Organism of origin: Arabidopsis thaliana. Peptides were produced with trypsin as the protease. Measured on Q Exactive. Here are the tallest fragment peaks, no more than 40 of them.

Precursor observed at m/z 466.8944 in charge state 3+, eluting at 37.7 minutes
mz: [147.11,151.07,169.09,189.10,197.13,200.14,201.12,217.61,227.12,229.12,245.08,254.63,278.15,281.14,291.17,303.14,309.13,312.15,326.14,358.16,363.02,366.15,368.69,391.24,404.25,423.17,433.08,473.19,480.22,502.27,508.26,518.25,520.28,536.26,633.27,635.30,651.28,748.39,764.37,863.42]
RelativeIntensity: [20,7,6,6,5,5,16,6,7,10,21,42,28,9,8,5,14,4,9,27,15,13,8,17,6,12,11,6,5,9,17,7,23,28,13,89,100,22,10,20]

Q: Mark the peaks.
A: {"y1 +K": 147.11, "y2 +M": 278.15, "y3 +L": 391.24, "y4 +E": 520.28, "y5 +D": 635.30, "y6 +I": 748.39, "y7 +D": 863.42, "b4": 309.13, "b5 +G": 366.15, "b6 +G": 423.17, "b7 +L": 536.26, "b8 +D": 651.28, "b8++": 326.14, "b9 +I": 764.37, "y4-H2O": 502.27, "y9-H2O++": 508.26, "b7-H2O": 518.25, "b8-H2O": 633.27, "a4": 281.14, "int. LD-CO": 201.12, "int. LD": 229.12, "int. DE": 245.08, "int. IDE": 358.16, "int. DIDE": 473.19}

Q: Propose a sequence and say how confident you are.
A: GGGHGGLDIDELMK
Est. probability: 99%

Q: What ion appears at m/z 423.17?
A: Peak at m/z 423.17, assigned b6: the first 6 residues (GGGHGG), charge 1+.

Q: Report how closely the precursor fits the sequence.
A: The expected m/z is 466.8942, making the error +0.3 ppm.

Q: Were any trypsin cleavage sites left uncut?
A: There are none.

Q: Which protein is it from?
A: Heavy metal-associated isoprenylated plant protein 34 (HIPP34, Q0WV37), residues 387 to 400 (other genes whose proteins hold it: 5).